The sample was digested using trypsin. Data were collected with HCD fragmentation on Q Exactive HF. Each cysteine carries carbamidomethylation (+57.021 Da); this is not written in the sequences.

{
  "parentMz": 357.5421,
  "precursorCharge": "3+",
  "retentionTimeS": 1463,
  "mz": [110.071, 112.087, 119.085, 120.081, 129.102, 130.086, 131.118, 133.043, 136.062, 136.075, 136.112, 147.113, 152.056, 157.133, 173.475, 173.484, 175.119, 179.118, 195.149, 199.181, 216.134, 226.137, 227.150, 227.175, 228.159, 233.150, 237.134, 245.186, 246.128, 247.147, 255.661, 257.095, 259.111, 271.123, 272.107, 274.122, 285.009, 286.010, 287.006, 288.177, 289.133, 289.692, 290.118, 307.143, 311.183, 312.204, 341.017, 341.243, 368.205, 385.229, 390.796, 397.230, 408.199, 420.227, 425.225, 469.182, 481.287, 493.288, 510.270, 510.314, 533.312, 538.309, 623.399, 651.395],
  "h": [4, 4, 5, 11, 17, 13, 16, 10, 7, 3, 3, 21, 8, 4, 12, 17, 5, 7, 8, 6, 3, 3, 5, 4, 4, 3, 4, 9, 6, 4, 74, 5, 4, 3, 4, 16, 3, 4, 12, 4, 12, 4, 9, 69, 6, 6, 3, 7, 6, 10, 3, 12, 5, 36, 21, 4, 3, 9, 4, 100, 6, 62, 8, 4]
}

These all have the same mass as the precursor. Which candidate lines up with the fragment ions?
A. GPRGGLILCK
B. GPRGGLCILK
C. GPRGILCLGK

Candidate A. Count of matched b and y ions: 9 for A, 6 for B and 4 for C.

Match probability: 0.99
Fragment annotation: 147.113 [y1], 307.143 [y2], 420.227 [y3], 533.312 [y4], 311.183 [b3], 368.205 [b4], 425.225 [b5], 538.309 [b6], 651.395 [b7], 129.102 [y1-H2O], 130.086 [y1-NH3], 289.133 [y2-H2O], 290.118 [y2-NH3], 408.199 [b5-NH3], 397.230 [a5], 510.314 [a6], 623.399 [a7], 481.287 [int(PRGGL)], 112.087 [immonium R-NH3], 133.043 [immonium C(cam)]